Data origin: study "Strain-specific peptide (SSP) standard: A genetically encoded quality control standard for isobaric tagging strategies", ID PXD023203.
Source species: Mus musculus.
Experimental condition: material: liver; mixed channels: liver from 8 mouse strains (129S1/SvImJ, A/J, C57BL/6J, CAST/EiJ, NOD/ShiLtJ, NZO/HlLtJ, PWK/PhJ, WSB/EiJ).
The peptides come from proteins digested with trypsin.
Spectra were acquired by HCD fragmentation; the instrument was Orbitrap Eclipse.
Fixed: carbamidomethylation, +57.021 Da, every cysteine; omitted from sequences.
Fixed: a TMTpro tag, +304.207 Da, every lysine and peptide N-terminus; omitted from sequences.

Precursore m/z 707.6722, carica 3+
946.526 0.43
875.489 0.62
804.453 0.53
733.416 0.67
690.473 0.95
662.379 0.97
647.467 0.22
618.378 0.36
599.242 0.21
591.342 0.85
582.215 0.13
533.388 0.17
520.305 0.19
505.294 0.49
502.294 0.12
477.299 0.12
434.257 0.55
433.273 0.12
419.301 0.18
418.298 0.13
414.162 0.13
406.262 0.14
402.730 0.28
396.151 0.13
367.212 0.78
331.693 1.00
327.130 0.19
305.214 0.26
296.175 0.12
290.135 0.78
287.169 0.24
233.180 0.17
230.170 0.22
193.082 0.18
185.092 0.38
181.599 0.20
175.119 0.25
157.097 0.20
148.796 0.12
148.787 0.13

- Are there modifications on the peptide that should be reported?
  Nope.

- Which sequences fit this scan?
  * GASAAAAAAPDNSNAASEPSS (99%)

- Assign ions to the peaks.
  y2 = 193.082, y3 = 290.135, cleaved tag = 305.214, int PDN = 327.130, int PDNS = 414.162, b2 = 433.273, b3-H2O = 502.294, b3 = 520.305, b4 = 591.342, int PDNSNA = 599.242, b5 = 662.379, b6 = 733.416, b7 = 804.453, b8 = 875.489, b9 = 946.526